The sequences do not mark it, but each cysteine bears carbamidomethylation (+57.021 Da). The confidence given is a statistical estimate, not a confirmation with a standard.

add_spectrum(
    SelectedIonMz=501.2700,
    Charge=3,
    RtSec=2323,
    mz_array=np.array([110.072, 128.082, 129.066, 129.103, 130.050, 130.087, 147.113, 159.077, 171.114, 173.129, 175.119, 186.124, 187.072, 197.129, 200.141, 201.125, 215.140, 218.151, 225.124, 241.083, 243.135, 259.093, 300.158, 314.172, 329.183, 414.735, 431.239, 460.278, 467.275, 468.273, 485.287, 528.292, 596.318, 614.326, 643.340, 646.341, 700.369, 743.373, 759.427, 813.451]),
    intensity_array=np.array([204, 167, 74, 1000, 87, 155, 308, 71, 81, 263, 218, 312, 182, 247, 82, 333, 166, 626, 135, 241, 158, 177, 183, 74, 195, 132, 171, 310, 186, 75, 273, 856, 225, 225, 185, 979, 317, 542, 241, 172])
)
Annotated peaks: 147.11 is y1+; 218.15 is y2+; 460.28 is y4+; 646.34 is y6+; 759.43 is y7+; 485.29 is b4+; 614.33 is b5+; 743.37 is b6+; 129.10 is y1-H2O+; 130.09 is y1-NH3+; 200.14 is y2-H2O+; 201.13 is y2-NH3+; 329.18 is y3-H2O+; 467.28 is b4-H2O+; 596.32 is b5-H2O+; 159.08 is internal GE-CO; 171.11 is internal LG; 187.07 is internal GE; 215.14 is internal EL-CO; 225.12 is internal EL-H2O; 241.08 is internal EE-H2O; 243.14 is internal EL; 259.09 is internal EE; 300.16 is internal ELG; 314.17 is internal LEA
Assignment: RKAEEELGELEAK - 0.99
Mods: none; Elemental formula: C63H108N18O24; Precursor mass error: +6.5 ppm; Explained intensity: 67%; Bonds covered: 7 of 12; Protein: Structural maintenance of chromosomes protein 3 (SMC3, Q9UQE7); Protein positions: 683-695

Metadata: The sample comes from Homo sapiens. Fragmentation used: HCD.